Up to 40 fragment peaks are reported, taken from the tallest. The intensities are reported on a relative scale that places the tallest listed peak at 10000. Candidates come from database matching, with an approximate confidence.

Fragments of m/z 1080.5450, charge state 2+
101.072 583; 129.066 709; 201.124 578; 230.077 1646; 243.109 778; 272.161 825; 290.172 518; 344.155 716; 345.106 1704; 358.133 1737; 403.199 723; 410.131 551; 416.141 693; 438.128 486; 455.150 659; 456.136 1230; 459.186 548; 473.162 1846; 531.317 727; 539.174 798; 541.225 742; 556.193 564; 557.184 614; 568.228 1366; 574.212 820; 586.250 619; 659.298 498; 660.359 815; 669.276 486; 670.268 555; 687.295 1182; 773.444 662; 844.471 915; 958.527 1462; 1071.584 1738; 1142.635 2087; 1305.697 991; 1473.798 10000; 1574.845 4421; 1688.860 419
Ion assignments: 1473.798 (y13), 1574.845 (y14), 1142.635 (y10), 473.162 (b5), 1071.584 (y9), 358.133 (b4), 345.106 (internal-NDD), 230.077 (internal-ND), 958.527 (y8), 568.228 (b6-H2O), 456.136 (b5-NH3), 687.295 (b7), 1305.697 (y11), 844.471 (y7), 272.161 (y2-H2O), 660.359 (y5), 243.109 (b3), 531.317 (y4), 403.199 (internal-PAYA), 129.066 (b2), 416.141 (internal-ANDD), 773.444 (y6), 455.150 (b5-H2O), 586.250 (b6), 101.072 (a2), 670.268 (b7-NH3), 290.172 (y2), 659.298 (a7), 669.276 (b7-H2O)
Possible sequences:
* GANDDITPAYALNALEQIE[+14.0157]K 0.90
PTMs: methylation on E19
Molecular formula: C94H150N24O34
Error: +0.4 ppm
Matched intensity: 86%
Protein: Ribokinase (rbsK, P36945)
Species: Bacillus subtilis
Measured neutral mass: 2159.075 Da

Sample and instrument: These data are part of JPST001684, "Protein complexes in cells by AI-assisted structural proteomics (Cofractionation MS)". Material from Bacillus subtilis subsp. subtilis str. 168 was analysed. Sample details: strain: 168. Proteins were subjected to digestion with trypsin. Mass spectrometer used: Q Exactive.